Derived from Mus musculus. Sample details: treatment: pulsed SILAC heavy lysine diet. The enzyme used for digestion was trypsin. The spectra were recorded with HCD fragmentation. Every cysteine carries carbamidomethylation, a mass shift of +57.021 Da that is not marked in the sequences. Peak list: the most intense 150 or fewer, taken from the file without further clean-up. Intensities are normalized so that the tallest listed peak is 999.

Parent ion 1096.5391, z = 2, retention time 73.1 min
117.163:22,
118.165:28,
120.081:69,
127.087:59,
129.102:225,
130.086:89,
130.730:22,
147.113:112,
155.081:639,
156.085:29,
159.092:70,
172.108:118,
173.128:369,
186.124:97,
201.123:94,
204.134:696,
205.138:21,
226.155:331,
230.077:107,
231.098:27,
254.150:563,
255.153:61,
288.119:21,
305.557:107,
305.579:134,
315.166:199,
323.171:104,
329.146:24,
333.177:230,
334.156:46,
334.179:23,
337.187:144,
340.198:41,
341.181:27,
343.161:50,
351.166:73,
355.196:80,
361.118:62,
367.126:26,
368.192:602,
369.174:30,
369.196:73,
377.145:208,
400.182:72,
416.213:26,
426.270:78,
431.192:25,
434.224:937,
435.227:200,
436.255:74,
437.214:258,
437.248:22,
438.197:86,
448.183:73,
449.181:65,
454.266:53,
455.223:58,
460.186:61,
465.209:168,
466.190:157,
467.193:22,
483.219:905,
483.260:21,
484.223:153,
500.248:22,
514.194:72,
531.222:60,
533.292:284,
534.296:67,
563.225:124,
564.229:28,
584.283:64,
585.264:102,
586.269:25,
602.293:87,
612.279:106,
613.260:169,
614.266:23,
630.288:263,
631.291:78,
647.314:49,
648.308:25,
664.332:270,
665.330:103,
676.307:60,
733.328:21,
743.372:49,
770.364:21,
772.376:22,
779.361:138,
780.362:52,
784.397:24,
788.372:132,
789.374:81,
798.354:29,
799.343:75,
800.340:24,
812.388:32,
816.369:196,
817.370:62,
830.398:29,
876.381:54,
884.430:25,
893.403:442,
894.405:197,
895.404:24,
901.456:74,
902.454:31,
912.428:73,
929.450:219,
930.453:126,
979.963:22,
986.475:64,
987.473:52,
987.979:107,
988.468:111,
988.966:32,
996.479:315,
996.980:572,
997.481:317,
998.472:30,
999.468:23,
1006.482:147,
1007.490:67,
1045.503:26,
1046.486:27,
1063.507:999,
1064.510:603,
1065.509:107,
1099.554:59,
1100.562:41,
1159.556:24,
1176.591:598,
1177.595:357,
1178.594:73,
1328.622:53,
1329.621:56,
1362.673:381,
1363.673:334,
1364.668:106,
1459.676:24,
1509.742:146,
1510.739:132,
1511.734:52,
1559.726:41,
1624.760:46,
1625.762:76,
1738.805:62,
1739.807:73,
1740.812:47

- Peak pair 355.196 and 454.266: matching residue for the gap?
  The gap is 99.070, which matches valine (V), residue mass 99.068.

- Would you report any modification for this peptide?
  No, nothing to report.

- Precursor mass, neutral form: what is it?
  Computed: 2191.064 Da. Method: (m/z − 1.00728) × 2.

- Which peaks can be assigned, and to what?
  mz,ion
120.081,immonium F
127.087,int(PG-CO)
129.102,y1-H2O
130.086,y1-NH3
147.113,y1
155.081,int(PG)
156.085,int(PG) isotope
159.092,immonium W
173.128,a2
186.124,y2-H2O
201.123,b2
204.134,y2
205.138,y2 isotope
230.077,int(ND)
231.098,int(TE)
254.150,int(PGV)
255.153,int(PGV) isotope
288.119,int(TEG)
315.166,y3-H2O
329.146,int(VND)
333.177,y3
334.156,int(FW)
334.179,y3 isotope
337.187,b4-H2O
343.161,int(IND)
355.196,b4
361.118,int(NDM)
368.192,int(PGVN)
369.196,int(PGVN) isotope
377.145,int(NDF)
400.182,int(GIND)
416.213,y4-H2O
426.270,a5
434.224,y4
435.227,y4 isotope
436.255,b5-H2O
449.181,int(DFW)
454.266,b5
460.186,int(NDMV)
483.219,int(PGVND)
484.223,int(PGVND) isotope
533.292,y5
534.296,y5 isotope
563.225,int(NDFW)
564.229,int(NDFW) isotope
630.288,int(PGVNDF)
631.291,int(PGVNDF) isotope
664.332,y6
665.330,y6 isotope
779.361,y7
780.362,y7 isotope
812.388,b8-H2O
830.398,b8
876.381,y8-NH3
893.403,y8
894.405,y8 isotope
895.404,y8 2nd isotope
988.468,y9-H2O
996.479,y18(2+)
996.980,y18(2+) isotope
997.481,y18(2+) 2nd isotope
998.472,b9-H2O
999.468,b9-H2O isotope
1006.482,y9
1007.490,y9 isotope
1045.503,y10-H2O
1046.486,y10-NH3
1063.507,y10
1064.510,y10 isotope
1065.509,y10 2nd isotope
1159.556,y11-NH3
1176.591,y11
1177.595,y11 isotope
1178.594,y11 2nd isotope
1362.673,y12
1363.673,y12 isotope
1364.668,y12 2nd isotope
1509.742,y13
1510.739,y13 isotope
1511.734,y13 2nd isotope
1624.760,y14
1625.762,y14 isotope
1738.805,y15
1739.807,y15 isotope
1740.812,y15 2nd isotope

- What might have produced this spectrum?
  SLPGVNDFWLGINDMVTEGK
Confidence in the match: 99%

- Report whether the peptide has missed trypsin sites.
  Count: 0.